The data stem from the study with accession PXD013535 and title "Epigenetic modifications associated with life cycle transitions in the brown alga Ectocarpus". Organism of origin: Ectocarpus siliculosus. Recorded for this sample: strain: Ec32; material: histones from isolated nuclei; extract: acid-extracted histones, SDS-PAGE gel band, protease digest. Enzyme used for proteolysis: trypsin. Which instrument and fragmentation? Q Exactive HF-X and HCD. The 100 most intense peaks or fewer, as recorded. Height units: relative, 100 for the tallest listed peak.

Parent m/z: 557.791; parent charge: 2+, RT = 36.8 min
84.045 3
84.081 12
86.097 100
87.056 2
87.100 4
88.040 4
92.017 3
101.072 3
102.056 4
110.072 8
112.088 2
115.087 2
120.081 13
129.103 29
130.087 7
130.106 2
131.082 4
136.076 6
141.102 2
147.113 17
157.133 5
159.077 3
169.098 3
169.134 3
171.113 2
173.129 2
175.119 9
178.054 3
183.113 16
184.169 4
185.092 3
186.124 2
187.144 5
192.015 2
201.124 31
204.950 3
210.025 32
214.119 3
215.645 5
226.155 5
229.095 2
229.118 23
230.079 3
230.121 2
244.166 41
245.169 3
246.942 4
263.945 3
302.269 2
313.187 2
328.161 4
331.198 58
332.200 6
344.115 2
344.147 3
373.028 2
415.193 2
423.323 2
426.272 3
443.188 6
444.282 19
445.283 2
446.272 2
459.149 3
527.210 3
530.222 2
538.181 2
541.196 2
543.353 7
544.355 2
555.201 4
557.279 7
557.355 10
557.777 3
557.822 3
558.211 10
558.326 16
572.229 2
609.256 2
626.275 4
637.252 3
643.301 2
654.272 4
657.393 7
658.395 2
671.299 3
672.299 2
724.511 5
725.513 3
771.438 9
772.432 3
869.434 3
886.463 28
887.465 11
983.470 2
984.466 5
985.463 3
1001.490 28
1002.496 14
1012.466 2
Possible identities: {"LDDNNVISPK": "99%"}
Elemental formula: C47H79N13O18 | Neutral mass: 1113.567 Da | Residues the ladder does not order: none
Peak labels:
* 147.113 = y1
* 244.166 = y2
* 331.198 = y3
* 444.282 = y4
* 543.353 = y5
* 657.393 = y6
* 771.438 = y7
* 886.463 = y8
* 1001.490 = y9
* 229.118 = b2
* 344.147 = b3
* 572.229 = b5
* 671.299 = b6
* 129.103 = y1-H2O
* 130.087 = y1-NH3
* 226.155 = y2-H2O
* 313.187 = y3-H2O
* 426.272 = y4-H2O
* 869.434 = y8-NH3
* 984.466 = y9-NH3
* 555.201 = b5-NH3
* 654.272 = b6-NH3
* 201.124 = a2
* 643.301 = a6
* 185.092 = SP internal
* 186.124 = NV-CO internal
* 214.119 = NV internal
* 229.095 = NN internal
* 230.079 = DN internal
* 328.161 = NNV internal
* 443.188 = DNNV internal
* 459.149 = DDNN internal
* 84.081 = immonium K-NH3
* 86.097 = immonium L/I
* 87.056 = immonium N
* 88.040 = immonium D
* 87.100 = immonium L/I 13C
* 130.106 = y1-H2O 13C
* 230.121 = b2 13C
* 245.169 = y2 13C
* 332.200 = y3 13C
* 445.283 = y4 13C
* 544.355 = y5 13C
* 658.395 = y6 13C
* 672.299 = b6 13C
* 887.465 = y8 13C
* 985.463 = y9-NH3 13C
* 1002.496 = y9 13C